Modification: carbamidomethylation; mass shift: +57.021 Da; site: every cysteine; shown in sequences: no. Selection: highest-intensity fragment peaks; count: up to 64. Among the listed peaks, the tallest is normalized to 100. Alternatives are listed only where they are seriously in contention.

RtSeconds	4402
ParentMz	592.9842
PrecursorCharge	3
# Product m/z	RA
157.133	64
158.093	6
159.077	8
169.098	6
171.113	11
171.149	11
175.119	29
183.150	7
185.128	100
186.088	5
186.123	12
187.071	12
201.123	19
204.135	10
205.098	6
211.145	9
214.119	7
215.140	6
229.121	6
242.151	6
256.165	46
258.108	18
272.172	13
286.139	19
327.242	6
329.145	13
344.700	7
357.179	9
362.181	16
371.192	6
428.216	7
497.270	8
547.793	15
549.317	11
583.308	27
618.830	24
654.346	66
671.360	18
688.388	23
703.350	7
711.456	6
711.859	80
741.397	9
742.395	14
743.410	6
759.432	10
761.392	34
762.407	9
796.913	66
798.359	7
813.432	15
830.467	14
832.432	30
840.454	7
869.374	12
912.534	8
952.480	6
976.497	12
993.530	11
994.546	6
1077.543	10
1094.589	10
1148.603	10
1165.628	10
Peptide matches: {"LAAVDAAATYAAPYRPR": "99%"}
PTMs: none; Calculated mass: 1775.9319 Da; Precursor mass error: -0.6 ppm; Matched intensity: 80%; Bonds covered: 14 of 16; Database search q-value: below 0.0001; Source protein: Fumarylacetoacetate (FAA) hydrolase (Rmet_5199, Q1LCR8); Protein positions: 77-93; Taxon: Cupriavidus metallidurans; Measured neutral mass: 1775.931 Da
Fragment annotation:
157.133: a2
158.093: y1-NH3
159.077: DA-CO internal
169.098: AP internal
171.113: AV internal
175.119: y1
185.128: b2
187.071: DA internal
214.119: AAA internal
242.151: AAV internal
256.165: b3
258.108: DAA internal
272.172: y2
286.139: AVD internal
329.145: DAAA internal
344.700: y5^2
357.179: AAVD internal
497.270: y8^2
547.793: y9^2
583.308: y10^2
618.830: y11^2
654.346: y12^2
671.360: y5-NH3
688.388: y5
703.350: y13-NH3^2
711.859: y13^2
742.395: y6-NH3
759.432: y6
761.392: y14^2
796.913: y15^2
813.432: y7-NH3
830.467: y7
832.432: y16^2
976.497: y8-NH3
993.530: y8
1077.543: y9-NH3
1094.589: y9
1148.603: y10-NH3
1165.628: y10

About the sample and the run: organism=Cupriavidus metallidurans CH34. Recorded for this sample: medium: Tris-buffered mineral salt medium with sodium gluconate. Enzyme used for proteolysis: trypsin. The instrument in this experiment was Orbitrap Exploris 480; ions were fragmented by HCD.